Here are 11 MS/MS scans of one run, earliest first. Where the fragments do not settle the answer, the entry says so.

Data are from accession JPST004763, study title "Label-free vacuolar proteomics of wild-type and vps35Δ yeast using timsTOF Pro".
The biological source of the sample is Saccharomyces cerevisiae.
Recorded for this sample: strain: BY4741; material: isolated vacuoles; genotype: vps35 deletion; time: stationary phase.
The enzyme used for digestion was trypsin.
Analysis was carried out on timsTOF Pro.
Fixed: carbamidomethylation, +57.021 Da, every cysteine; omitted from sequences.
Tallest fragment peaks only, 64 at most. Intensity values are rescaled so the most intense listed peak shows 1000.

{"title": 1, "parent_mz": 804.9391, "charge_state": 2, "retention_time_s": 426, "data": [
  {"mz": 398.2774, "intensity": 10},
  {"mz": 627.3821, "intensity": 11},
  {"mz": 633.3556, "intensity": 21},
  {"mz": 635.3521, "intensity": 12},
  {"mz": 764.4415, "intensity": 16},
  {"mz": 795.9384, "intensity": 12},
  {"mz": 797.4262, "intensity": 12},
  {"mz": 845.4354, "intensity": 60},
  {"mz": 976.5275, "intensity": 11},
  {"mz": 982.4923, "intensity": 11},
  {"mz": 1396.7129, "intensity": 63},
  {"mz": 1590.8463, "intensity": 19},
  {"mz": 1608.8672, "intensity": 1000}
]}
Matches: no confident match

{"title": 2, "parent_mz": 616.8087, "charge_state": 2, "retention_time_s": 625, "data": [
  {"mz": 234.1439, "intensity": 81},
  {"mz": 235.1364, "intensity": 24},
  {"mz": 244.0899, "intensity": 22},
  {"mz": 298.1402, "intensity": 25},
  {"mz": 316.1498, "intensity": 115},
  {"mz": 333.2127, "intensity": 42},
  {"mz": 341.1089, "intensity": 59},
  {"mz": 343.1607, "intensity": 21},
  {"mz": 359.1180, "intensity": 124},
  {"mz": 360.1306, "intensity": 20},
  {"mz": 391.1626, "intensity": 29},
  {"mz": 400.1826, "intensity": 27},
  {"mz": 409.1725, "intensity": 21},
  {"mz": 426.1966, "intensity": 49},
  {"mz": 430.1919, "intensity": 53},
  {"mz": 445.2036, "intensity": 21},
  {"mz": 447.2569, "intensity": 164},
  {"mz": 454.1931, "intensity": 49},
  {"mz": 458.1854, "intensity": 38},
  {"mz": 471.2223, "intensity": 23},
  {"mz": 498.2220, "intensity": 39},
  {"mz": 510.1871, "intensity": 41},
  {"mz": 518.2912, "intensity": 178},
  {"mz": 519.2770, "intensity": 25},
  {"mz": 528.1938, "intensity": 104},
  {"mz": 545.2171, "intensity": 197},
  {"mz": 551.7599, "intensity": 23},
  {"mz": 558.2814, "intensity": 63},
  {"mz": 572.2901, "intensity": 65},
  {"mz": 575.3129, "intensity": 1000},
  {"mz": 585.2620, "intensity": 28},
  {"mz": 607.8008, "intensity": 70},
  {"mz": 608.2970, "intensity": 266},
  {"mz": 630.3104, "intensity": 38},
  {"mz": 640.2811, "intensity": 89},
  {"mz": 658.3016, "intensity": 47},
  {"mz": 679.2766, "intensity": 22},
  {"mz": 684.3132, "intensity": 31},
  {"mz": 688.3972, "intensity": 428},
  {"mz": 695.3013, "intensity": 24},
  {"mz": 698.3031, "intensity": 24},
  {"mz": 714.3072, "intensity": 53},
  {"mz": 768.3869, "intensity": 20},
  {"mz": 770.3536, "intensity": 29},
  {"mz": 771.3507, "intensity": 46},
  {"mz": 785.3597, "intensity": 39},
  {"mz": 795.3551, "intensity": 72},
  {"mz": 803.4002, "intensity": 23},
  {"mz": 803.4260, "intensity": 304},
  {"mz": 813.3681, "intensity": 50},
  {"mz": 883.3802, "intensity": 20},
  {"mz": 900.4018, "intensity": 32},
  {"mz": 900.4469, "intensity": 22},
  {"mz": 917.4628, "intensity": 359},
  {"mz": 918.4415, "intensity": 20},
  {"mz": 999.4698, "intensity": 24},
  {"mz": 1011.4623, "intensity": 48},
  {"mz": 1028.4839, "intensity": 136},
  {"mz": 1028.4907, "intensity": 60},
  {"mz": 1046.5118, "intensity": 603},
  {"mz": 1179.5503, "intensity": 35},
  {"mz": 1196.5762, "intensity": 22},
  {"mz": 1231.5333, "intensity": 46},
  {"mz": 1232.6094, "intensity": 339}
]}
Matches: unidentified

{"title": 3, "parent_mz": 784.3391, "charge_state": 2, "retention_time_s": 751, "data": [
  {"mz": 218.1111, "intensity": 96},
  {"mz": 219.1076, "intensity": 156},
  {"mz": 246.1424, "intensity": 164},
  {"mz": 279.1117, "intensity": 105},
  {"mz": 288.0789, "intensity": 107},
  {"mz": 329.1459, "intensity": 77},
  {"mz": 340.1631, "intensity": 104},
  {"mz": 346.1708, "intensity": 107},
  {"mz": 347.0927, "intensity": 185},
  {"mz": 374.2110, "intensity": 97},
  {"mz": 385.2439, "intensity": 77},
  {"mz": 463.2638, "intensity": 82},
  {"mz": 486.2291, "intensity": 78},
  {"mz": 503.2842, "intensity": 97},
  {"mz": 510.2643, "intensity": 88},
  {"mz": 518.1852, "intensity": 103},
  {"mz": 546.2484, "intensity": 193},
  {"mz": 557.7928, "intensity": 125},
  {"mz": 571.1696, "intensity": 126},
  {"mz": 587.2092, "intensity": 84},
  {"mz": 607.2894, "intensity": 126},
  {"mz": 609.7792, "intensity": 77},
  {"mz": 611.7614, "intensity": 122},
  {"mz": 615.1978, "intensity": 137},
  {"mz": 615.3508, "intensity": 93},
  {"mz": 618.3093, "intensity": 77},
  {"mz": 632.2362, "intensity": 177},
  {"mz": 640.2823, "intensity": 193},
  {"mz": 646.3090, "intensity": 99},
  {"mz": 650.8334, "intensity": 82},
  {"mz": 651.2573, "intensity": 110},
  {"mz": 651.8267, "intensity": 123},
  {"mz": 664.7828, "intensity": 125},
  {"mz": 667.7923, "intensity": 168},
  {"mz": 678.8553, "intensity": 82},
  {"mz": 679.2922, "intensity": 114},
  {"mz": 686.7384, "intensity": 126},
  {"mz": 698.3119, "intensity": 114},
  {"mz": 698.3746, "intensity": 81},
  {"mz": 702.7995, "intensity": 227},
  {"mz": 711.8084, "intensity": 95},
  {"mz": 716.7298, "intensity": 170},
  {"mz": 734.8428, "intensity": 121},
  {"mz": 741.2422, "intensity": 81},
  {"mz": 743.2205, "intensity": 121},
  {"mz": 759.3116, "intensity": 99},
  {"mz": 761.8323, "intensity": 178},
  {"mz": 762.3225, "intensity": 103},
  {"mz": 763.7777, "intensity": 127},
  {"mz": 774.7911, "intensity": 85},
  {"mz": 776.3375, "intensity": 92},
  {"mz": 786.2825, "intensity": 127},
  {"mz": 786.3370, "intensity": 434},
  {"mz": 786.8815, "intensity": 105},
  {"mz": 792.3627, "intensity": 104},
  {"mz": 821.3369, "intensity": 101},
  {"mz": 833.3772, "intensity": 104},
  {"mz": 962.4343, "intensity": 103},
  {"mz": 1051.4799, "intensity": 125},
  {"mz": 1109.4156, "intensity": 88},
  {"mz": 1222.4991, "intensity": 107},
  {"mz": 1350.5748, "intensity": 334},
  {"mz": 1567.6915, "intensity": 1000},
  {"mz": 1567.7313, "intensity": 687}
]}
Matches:
#1 IDTSACQCEIDQK | speculative, 35%
Explained peaks: y4 at 503.28, y6 at 792.36, b7 at 776.34, b7-NH3 at 759.31

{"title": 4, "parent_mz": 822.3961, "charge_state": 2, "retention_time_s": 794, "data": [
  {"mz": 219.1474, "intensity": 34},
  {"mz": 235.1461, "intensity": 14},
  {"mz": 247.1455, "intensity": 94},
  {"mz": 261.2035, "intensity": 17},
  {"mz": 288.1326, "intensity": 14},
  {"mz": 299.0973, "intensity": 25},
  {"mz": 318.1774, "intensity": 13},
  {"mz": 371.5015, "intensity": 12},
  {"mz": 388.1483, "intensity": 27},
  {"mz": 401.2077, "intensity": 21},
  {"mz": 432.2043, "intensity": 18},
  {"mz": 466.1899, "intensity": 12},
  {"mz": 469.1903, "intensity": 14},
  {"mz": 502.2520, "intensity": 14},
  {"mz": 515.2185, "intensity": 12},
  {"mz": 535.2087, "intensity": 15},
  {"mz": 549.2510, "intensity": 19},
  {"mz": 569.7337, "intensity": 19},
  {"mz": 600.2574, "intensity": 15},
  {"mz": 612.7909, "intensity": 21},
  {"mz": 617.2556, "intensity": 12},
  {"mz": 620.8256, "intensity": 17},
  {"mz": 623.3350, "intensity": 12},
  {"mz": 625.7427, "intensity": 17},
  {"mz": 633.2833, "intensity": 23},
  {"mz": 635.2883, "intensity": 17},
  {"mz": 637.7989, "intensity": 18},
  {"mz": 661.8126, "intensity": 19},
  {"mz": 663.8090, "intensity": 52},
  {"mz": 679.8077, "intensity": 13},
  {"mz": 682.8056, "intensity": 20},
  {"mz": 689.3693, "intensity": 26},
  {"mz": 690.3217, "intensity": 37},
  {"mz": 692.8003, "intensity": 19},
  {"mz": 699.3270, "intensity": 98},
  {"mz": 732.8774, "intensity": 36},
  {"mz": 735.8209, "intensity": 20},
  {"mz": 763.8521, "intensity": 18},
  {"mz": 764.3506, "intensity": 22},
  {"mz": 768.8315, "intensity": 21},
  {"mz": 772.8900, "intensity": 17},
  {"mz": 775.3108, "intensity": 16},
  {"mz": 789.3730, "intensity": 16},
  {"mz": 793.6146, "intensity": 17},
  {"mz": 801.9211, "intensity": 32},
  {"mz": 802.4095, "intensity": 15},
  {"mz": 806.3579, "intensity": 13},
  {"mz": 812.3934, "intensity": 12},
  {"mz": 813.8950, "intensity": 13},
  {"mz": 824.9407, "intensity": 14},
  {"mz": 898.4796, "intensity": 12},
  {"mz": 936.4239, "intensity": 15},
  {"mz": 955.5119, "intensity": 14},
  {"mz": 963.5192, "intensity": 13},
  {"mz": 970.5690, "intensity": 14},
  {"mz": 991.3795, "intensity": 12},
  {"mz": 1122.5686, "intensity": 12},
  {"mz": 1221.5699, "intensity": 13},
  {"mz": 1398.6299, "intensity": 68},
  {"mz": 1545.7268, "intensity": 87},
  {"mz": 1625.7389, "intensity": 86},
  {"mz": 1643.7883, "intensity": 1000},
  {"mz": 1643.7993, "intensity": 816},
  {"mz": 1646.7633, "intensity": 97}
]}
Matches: unassigned

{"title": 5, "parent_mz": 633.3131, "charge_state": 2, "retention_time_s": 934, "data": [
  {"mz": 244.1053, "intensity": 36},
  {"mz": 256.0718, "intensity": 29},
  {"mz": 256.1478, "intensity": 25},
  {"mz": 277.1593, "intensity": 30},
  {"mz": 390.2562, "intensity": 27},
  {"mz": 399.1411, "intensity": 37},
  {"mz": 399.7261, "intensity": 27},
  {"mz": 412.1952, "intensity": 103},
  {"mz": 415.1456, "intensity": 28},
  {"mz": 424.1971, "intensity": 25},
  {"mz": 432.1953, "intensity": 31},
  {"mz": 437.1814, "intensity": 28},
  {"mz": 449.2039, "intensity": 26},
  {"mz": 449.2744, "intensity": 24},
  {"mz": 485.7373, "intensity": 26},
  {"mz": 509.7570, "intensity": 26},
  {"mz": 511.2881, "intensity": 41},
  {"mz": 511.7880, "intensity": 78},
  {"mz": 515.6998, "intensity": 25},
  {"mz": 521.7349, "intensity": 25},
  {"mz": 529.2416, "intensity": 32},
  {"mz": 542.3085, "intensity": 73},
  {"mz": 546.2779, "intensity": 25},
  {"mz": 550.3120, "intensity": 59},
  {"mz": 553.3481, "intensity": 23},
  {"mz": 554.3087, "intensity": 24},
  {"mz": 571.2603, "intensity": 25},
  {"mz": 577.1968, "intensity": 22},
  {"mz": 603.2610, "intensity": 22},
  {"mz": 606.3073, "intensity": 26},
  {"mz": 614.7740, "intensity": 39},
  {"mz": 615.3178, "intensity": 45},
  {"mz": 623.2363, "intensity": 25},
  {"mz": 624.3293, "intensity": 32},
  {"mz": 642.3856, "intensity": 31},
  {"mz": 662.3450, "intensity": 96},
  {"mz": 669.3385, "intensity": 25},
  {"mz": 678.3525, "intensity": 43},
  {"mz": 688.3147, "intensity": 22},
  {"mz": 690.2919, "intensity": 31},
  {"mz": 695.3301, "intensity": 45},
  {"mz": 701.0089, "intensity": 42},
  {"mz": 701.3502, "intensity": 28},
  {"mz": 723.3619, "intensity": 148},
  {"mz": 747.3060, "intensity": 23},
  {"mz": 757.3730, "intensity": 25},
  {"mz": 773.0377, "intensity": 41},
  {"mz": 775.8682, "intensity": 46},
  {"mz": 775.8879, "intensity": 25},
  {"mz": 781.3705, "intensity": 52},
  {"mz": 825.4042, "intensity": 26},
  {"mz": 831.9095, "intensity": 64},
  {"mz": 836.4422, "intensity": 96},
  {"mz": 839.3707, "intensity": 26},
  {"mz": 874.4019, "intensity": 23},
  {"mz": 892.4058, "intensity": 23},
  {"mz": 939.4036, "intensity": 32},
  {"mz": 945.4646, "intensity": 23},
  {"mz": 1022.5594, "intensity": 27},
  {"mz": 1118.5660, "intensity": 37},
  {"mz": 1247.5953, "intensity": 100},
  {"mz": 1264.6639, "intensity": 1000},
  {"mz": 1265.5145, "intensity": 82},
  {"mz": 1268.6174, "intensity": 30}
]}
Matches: unknown

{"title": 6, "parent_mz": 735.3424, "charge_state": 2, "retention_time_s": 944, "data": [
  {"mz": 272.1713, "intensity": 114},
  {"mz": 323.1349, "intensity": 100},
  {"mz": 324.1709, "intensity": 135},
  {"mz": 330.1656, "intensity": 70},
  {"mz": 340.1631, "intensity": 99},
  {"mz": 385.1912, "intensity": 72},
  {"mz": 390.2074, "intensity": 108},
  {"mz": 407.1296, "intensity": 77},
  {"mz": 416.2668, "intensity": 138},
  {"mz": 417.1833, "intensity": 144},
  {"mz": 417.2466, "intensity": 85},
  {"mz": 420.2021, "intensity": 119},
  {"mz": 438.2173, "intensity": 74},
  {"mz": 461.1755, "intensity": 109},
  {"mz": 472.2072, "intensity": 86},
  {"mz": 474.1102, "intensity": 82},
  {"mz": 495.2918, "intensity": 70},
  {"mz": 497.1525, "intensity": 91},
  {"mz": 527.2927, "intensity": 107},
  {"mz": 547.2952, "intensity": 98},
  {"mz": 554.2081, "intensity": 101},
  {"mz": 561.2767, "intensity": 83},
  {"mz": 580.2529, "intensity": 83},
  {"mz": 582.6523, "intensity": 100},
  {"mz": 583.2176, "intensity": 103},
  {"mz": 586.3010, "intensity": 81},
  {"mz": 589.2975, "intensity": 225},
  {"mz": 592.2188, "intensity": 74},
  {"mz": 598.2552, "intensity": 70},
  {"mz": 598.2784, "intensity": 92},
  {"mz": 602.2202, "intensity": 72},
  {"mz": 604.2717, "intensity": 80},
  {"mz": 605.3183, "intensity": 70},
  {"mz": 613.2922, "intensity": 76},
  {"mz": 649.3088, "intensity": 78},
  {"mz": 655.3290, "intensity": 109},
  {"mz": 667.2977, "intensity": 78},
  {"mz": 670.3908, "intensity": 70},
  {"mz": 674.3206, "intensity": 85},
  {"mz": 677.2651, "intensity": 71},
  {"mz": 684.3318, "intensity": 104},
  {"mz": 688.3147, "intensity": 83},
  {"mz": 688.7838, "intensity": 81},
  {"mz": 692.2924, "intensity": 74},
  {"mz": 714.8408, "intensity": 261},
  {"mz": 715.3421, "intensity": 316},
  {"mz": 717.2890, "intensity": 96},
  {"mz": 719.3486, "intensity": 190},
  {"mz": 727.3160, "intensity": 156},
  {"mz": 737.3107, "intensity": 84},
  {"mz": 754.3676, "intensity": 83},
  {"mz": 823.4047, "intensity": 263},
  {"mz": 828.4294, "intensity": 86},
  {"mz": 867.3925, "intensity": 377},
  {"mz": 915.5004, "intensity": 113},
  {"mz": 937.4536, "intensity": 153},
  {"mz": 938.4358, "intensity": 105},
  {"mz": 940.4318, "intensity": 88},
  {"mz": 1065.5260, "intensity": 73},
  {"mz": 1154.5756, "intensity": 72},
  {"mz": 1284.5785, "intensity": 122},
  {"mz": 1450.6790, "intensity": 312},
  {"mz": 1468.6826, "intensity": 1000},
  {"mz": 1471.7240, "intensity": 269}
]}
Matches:
#1 VSSMQNFEMIQR | fair, 80%
Explained peaks: y3 at 416.27, y4 at 547.30, y6 at 823.40, y7 at 937.45, y8 at 1065.53

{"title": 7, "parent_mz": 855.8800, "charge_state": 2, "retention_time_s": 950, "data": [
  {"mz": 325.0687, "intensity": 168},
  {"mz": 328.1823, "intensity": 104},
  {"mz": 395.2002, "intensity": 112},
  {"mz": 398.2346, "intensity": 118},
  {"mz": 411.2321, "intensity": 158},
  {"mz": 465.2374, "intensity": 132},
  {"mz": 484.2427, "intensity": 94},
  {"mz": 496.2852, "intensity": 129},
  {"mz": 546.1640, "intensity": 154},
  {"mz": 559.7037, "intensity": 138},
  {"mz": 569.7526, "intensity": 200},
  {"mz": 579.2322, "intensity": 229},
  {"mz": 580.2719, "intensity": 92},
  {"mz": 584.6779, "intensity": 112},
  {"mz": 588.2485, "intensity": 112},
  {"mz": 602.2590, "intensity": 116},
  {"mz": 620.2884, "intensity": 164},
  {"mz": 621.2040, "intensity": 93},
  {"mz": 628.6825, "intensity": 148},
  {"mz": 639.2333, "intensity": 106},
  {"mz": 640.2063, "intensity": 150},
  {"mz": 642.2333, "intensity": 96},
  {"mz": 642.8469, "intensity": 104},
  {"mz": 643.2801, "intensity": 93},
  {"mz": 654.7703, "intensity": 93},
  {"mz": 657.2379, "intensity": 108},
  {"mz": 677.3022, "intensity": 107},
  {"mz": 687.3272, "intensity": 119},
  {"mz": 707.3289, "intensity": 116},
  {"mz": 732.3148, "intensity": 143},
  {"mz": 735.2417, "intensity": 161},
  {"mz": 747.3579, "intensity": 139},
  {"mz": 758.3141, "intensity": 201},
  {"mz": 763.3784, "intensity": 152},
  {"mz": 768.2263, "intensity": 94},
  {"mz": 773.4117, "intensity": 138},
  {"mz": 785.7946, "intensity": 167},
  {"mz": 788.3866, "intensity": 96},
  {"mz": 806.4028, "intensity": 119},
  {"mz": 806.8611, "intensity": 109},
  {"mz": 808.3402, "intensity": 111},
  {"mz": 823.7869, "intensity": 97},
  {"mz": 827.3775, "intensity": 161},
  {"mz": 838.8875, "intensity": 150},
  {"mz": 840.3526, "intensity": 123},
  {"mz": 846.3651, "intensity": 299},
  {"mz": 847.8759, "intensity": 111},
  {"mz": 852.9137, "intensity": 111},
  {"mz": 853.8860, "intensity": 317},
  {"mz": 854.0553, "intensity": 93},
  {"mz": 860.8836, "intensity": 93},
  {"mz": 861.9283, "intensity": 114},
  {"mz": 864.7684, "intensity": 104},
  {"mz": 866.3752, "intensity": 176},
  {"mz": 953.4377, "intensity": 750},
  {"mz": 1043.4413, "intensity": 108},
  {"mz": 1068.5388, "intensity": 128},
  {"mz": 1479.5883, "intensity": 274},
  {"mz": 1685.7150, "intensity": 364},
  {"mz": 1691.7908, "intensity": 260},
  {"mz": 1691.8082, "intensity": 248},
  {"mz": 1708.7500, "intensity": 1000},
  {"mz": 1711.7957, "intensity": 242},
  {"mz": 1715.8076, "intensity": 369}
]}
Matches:
#1 IVDEDGEPFEDNFGK | fair, 75%
Explained peaks: y4 at 465.24, y5 at 580.27, y8 at 953.44, b3 at 328.18, b7 at 758.31

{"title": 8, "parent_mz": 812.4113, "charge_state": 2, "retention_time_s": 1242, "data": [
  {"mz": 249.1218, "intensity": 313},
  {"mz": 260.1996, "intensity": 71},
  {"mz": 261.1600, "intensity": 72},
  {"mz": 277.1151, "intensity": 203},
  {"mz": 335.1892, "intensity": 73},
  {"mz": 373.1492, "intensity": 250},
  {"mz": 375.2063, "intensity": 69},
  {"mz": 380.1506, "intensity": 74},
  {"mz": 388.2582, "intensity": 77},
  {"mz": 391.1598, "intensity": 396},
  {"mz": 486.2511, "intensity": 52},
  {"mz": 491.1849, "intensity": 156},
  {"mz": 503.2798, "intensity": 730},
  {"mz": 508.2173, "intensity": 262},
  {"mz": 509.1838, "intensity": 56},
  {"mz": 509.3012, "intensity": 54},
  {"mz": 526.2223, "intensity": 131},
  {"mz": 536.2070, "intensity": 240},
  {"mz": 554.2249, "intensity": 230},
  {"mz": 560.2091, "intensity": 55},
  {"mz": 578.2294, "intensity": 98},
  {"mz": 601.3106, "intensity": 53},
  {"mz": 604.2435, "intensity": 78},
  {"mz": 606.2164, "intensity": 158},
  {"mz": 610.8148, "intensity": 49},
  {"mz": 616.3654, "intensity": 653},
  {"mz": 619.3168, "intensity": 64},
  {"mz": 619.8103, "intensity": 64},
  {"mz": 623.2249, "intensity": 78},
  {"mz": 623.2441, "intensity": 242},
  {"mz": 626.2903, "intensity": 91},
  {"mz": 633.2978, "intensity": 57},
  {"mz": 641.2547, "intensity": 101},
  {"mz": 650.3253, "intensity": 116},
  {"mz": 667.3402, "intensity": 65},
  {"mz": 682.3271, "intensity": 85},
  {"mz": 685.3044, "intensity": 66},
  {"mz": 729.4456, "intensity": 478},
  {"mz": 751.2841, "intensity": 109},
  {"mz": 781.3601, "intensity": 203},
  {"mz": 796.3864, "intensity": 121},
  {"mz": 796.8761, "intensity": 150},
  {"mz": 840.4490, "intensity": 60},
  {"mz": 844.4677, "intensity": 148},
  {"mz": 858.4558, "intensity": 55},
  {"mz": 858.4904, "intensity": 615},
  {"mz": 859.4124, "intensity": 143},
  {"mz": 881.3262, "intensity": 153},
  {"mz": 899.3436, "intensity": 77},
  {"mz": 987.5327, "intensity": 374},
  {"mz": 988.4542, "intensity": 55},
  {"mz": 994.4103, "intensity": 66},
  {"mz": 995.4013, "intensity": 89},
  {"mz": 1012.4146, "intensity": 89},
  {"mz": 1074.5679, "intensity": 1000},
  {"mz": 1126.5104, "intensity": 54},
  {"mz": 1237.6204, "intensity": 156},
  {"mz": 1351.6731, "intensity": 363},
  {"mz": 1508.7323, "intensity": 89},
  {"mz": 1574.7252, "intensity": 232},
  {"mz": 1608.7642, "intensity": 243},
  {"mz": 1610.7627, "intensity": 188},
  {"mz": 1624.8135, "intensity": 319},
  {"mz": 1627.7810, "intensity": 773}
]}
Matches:
#1 LFLYVEPEDEELK | tentative, 45%
Explained peaks: y2 at 260.20, y5 at 633.30, y7 at 859.41, y8 at 988.45, y11²⁺ at 682.33, b2 at 261.16, b7-H2O at 844.47

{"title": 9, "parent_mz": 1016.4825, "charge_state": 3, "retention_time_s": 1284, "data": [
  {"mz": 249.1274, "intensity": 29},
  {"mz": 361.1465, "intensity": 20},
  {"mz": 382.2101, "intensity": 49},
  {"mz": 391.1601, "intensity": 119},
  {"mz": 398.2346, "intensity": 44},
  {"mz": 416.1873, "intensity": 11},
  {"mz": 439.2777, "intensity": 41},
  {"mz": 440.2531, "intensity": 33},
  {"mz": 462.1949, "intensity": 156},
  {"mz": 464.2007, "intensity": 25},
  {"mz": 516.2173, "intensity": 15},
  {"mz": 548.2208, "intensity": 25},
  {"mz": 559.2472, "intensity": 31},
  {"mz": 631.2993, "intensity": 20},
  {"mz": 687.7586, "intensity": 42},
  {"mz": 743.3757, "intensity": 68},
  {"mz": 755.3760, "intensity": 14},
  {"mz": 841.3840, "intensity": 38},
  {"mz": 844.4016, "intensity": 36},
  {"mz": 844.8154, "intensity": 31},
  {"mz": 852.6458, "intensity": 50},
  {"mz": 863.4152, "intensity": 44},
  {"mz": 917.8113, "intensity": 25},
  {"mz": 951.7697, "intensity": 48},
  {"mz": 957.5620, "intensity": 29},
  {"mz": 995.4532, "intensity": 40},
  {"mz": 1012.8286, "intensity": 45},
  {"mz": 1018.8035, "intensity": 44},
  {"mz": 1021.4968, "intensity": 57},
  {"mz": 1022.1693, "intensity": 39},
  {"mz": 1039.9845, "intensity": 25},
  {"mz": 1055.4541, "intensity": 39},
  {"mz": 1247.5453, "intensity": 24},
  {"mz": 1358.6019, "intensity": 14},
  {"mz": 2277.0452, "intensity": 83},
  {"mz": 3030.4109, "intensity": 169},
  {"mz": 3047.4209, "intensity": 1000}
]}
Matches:
#1 EFNAPVLEAYAMTEASHQMTSNNLPPGK | tentative, 60%
Explained peaks: y4 at 398.23, y21 at 2277.05, b3 at 391.16, b4 at 462.19, b5 at 559.25, b18²⁺ at 995.45, a2 at 249.13, p at 3047.42

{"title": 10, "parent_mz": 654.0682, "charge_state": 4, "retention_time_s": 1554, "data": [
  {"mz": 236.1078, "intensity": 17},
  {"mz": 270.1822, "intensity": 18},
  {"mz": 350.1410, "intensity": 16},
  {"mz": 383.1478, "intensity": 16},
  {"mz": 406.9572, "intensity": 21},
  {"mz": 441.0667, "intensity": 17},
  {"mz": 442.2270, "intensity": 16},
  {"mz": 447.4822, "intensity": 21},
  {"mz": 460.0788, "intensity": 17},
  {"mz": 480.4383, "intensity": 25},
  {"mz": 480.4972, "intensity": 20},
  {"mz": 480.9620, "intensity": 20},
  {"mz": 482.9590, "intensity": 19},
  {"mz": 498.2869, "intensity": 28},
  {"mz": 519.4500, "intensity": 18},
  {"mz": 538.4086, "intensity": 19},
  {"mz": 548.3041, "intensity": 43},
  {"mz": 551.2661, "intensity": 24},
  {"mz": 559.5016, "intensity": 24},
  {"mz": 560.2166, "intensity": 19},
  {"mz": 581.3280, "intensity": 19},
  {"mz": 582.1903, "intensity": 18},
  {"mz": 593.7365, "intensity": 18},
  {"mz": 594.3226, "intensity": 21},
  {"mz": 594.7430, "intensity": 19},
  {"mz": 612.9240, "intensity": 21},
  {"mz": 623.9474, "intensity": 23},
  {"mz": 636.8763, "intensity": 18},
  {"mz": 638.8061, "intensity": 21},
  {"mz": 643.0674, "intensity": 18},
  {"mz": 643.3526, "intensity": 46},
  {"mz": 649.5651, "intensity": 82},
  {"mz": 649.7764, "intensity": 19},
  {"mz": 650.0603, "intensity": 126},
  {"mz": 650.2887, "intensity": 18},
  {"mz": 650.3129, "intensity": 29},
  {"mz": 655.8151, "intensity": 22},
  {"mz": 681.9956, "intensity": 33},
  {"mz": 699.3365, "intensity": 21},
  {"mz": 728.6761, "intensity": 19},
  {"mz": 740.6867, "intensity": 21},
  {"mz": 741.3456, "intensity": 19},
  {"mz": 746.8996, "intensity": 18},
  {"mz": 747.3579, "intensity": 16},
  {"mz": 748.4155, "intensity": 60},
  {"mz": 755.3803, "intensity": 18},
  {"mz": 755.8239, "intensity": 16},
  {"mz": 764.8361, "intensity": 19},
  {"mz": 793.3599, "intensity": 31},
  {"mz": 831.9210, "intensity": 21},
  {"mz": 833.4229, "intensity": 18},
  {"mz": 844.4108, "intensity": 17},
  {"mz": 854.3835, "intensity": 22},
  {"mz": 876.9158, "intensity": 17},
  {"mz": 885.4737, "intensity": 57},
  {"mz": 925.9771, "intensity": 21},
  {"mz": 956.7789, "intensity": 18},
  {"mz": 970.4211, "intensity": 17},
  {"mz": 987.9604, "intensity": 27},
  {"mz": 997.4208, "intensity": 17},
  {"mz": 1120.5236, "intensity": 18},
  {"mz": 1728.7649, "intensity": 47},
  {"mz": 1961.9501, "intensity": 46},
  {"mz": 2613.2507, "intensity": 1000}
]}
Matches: unassigned

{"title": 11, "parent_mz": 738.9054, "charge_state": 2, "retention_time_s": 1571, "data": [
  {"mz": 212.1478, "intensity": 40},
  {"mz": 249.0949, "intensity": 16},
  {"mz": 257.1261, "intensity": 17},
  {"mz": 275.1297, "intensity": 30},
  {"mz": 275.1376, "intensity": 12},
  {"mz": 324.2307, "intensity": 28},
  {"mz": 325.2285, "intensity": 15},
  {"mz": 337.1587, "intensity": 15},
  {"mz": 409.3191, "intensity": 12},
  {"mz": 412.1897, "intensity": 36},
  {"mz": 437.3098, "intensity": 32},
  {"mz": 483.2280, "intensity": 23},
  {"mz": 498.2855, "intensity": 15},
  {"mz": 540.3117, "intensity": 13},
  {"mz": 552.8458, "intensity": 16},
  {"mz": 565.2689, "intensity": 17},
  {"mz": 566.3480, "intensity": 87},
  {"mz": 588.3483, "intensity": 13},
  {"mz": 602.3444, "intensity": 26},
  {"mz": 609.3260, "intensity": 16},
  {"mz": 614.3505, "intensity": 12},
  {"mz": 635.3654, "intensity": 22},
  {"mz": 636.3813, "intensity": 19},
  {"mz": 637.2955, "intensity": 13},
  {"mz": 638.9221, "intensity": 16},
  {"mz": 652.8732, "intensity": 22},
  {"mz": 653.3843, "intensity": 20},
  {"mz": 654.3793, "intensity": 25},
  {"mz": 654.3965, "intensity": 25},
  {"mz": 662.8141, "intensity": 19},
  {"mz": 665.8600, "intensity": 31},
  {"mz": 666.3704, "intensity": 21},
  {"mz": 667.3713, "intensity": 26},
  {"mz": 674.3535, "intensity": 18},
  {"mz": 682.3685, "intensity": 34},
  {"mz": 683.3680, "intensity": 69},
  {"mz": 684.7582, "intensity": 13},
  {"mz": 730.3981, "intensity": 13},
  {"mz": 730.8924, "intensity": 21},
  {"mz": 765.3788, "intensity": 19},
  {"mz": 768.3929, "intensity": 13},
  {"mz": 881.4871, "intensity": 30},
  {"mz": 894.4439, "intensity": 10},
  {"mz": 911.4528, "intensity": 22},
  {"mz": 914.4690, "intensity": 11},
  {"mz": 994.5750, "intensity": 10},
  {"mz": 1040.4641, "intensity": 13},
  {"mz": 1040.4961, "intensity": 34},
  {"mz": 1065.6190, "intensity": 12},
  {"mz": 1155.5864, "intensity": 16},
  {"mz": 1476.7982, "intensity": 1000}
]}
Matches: unassigned